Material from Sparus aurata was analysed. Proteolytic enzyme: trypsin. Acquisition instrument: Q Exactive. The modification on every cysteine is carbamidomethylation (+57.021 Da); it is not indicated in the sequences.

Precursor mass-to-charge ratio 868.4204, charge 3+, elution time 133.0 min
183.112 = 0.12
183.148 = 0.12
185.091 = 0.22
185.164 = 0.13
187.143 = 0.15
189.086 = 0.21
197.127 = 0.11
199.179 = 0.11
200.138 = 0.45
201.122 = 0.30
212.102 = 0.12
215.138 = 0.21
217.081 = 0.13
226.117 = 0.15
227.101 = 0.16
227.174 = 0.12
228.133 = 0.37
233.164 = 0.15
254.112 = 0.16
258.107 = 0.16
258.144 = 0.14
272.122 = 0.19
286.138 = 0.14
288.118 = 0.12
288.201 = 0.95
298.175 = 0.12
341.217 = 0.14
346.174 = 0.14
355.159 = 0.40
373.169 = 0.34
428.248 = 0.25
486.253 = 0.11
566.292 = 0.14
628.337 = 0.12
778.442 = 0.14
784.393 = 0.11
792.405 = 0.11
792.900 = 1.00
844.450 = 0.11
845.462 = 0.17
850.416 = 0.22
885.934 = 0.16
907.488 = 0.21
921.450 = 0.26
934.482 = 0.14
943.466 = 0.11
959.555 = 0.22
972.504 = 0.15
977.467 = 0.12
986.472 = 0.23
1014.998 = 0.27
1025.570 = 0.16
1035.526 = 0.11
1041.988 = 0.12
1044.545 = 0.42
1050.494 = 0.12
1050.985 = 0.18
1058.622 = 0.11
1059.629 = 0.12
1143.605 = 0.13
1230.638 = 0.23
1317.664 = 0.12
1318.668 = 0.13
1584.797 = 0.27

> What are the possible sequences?
STTTLEEAADPEQSVHELVYDLR (almost certain)

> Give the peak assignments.
y2	288.201
y4	566.292
y6	778.442
y7	907.488
y8	1044.545
y9	1143.605
y10	1230.638
y13	1584.797
y13++	792.900
y14++	850.416
y15++	885.934
y16++	921.450
y18++	1050.494
b2	189.086
y13-NH3++	784.393
y17-NH3++	977.467
y18-NH3++	1041.988
b3-H2O	272.122
b4-H2O	373.169
b5-H2O	486.253
int(TL-CO)	187.143
int(TL-H2O)	197.127
int(TL)	215.138
int(PE)	227.101
int(EQ)	258.107
int(PEQ)	355.159

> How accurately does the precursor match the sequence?
The calculated m/z is 868.4206, so the error is -0.2 ppm.

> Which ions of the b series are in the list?
b2.

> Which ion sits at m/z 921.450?
m/z 921.450 represents y16++, namely the last 16 residues (AADPEQSVHELVYDLR), charge 2+.